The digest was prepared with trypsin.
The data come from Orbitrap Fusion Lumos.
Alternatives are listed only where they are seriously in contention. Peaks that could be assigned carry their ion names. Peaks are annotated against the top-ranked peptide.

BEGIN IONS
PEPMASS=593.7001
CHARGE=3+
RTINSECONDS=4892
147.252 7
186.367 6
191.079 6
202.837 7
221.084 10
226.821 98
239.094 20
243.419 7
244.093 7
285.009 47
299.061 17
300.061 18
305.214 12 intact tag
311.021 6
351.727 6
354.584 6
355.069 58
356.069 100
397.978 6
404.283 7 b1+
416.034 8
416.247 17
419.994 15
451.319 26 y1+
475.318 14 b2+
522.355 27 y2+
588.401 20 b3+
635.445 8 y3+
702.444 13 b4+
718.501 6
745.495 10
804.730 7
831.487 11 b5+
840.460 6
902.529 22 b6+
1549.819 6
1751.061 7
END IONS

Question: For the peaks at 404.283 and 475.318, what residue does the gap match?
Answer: The residue mass of alanine (A) is 71.037, which matches the gap of 71.035.

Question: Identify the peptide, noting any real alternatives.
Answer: (+304.21)-VAINEAIELAK(+304.21) (near certain, 99%)